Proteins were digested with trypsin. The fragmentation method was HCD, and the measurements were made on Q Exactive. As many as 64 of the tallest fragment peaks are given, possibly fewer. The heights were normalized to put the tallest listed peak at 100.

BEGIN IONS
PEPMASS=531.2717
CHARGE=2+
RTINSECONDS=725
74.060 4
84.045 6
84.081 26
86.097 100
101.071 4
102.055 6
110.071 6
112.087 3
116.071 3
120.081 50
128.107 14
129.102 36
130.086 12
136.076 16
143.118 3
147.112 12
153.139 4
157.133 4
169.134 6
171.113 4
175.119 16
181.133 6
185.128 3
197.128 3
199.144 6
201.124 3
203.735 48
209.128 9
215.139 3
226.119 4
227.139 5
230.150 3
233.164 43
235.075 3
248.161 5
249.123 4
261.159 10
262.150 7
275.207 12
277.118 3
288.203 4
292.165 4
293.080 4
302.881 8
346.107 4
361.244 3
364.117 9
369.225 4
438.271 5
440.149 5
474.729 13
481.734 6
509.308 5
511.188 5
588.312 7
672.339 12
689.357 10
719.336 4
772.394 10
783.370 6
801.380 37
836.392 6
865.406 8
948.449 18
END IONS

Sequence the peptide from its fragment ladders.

Precursor m/z 531.2717, charge 2+, neutral mass 1060.529 Da.

For the y series, read from the C-terminus and start from water plus a proton (19.018):
y1 147.112: +128.094 = K
y2 275.207: +128.095 = K
y3 438.271: +163.064 = Y
y4 509.308: +71.037 = A
y5 672.339: +163.031 = M(+31.99)
y6 801.380: +129.041 = E
y7 948.449: +147.069 = F
MH+ minus the last y ion: 113.09 = L/I

The peptide matched here is LFEM(diox)AYKK; its mass is calculated as 1060.526 Da. The mass differences alone cannot distinguish L from I.

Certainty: 90%
Annotation:
E-18 immonium 84.05
K-17 immonium 84.08
L/I immonium 86.10
E immonium 102.06
F immonium 120.08
y1-18 129.10
y1-17 130.09
Y immonium 136.08
y1 147.11
a2 233.16
int M(diox)A 235.08
int FE-28 249.12
b2 261.16
y2 275.21
int FE 277.12
int YK 292.17
int EM(diox) 293.08
int EM(diox)A-18 346.11
int EM(diox)A 364.12
y3 438.27
int FEM(diox) 440.15
y7^2 474.73
y4 509.31
int FEM(diox)A 511.19
y5 672.34
y6-18 783.37
y6 801.38
y7 948.45